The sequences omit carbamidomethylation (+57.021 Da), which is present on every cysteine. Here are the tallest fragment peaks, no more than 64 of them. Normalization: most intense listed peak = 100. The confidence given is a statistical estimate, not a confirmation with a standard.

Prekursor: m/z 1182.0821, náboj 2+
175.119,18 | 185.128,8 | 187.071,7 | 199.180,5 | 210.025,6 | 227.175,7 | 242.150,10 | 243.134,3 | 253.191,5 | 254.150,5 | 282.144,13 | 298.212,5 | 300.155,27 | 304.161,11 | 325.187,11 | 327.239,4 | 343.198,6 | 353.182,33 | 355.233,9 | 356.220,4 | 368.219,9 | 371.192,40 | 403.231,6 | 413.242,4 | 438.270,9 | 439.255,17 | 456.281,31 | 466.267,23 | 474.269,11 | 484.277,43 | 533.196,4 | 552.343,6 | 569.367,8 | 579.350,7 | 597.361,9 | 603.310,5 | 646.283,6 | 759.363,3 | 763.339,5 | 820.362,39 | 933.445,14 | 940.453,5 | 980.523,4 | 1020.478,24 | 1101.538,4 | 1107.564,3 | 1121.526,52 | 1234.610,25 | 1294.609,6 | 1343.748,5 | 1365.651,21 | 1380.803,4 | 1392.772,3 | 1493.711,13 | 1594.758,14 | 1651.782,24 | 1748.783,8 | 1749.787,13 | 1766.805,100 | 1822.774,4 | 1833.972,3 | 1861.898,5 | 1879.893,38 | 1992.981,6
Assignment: EGLALIN(deam)GTQMITSLGCEAVER, 0.99
Elemental formula: C98H167N27O36S2 | Calculated monoisotopic mass: 2362.1508 Da | Mass error: -0.5 ppm | Backbone bonds with an ion: 20 of 21 | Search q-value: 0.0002 | Precursor neutral mass: 2362.150 Da | Order taken from the database: E1-G2
Assigned peaks:
mz,ion
1766.805,y(16)
1121.526,y(10)
484.277,b(5)
371.192,b(4)
820.362,y(7)
1879.893,y(17)
353.182,b(4)-18
456.281,a(5)
300.155,b(3)
1234.610,y(11)
1020.478,y(9)
1651.782,y(15)
466.267,b(5)-18
1365.651,y(12)
175.119,y(1)
933.445,y(8)
1594.758,y(14)
1493.711,y(13)
282.144,b(3)-18
1749.787,y(16)-17
474.269,y(4)
304.161,y(2)
242.150,internal GLA
597.361,b(6)
355.233,internal GLAL
1748.783,y(16)-18
185.128,internal LA
569.367,a(6)
187.071,b(2)
227.175,internal LI
579.350,b(6)-18
1992.981,y(18)
403.231,y(3)
343.198,a(4)
199.180,internal LI-28
603.310,y(5)
763.339,y(6)
298.212,internal LAL
940.453,y(17)(2+)
413.242,internal ALIN(deam)

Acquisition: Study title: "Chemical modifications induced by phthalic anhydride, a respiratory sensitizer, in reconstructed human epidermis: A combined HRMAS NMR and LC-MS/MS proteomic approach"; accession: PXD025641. The biological source of the sample is Homo sapiens. Sample conditions: material: reconstructed human epidermis; treatment: phthalic anhydride (13C). Digestion of the proteins employed trypsin. Measurements were performed with Q Exactive HF as the instrument.